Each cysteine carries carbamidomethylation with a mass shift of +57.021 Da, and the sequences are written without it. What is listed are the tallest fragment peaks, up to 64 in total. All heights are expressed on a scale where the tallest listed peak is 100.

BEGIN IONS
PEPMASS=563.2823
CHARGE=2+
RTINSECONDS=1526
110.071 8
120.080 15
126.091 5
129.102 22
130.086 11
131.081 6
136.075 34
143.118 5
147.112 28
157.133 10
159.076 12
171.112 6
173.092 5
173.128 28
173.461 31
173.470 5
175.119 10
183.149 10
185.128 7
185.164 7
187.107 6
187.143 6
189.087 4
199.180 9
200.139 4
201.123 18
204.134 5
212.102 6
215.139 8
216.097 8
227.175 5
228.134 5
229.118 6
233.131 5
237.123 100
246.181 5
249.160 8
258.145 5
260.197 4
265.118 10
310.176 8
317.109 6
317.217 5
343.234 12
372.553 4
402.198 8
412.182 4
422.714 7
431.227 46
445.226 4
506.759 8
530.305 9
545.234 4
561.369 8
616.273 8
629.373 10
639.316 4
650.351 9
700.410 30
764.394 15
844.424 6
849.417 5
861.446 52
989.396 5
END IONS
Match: TYPNGFEAVK, 0.99
Modifications: none; Molecular formula: C52H76N12O16; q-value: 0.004; Observed mass: 1124.550 Da; Order not fixed by the main ion series: T1-Y2, G5-E7
Annotated peaks: 120.080: imm(F); 129.102: y1-H2O; 130.086: y1-NH3; 136.075: imm(Y); 143.118: AV-CO internal; 147.112: y1; 171.112: AV internal; 212.102: PN internal; 237.123: a2; 246.181: y2; 265.118: b2; 317.217: y3; 422.714: y8-NH3++; 431.227: y8++; 545.234: PNGFE internal; 616.273: PNGFEA internal; 650.351: y6; 764.394: y7; 844.424: y8-NH3; 861.446: y8

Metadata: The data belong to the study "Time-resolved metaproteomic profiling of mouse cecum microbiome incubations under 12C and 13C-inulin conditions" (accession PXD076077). The peptides result from digestion with trypsin. Setup: Orbitrap Fusion, HCD.